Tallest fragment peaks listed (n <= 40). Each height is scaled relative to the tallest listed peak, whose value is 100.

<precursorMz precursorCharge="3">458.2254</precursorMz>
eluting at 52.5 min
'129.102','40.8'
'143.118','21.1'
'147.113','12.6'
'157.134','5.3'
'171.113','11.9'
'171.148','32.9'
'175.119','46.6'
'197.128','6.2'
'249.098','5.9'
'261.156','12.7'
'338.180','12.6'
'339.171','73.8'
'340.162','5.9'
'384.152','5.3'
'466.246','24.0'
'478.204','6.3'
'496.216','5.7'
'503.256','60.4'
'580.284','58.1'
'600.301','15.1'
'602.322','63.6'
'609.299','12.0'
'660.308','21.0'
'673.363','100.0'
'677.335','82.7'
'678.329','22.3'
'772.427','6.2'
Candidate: QHTELSPNQYR (almost certain, 99%)
Modifications: none
Theoretical neutral mass: 1371.6531 Da
Share of listed intensity explained: 49%
Bonds covered: 7 of 10
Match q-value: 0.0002
Source protein: Transcriptional regulator, AraC family (PP_1313, Q88N99)
Residues: 289-299
Organism: Pseudomonas putida
Observed mass: 1371.654 Da
Order taken from the database: Q1-E4
Annotated peaks:
'129.102','40.8' (?)
'143.118','21.1' (?)
'147.113','12.6' (?)
'157.134','5.3' (?)
'171.113','11.9' (?)
'171.148','32.9' (?)
'175.119','46.6' (y1)
'197.128','6.2' (?)
'249.098','5.9' (b2-17)
'261.156','12.7' (?)
'338.180','12.6' (y2)
'339.171','73.8' (y5^2)
'340.162','5.9' (PNQ internal)
'384.152','5.3' (?)
'466.246','24.0' (y3)
'478.204','6.3' (b4-18)
'496.216','5.7' (b4)
'503.256','60.4' (?)
'580.284','58.1' (y4)
'600.301','15.1' (?)
'602.322','63.6' (?)
'609.299','12.0' (b5)
'660.308','21.0' (y5-17)
'673.363','100.0' (?)
'677.335','82.7' (y5)
'678.329','22.3' (b6-18)
'772.427','6.2' (?)

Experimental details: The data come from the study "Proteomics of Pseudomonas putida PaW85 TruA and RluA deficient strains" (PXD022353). Origin (species): Pseudomonas putida KT2440. Conditions of this sample: strain: PaW85 (KT2440 isogenic); material: whole cells; genotype: truA deletion; medium: M9 glucose + casamino acids; time: mid-log phase. The protease here was trypsin. Acquired on LTQ Orbitrap XL.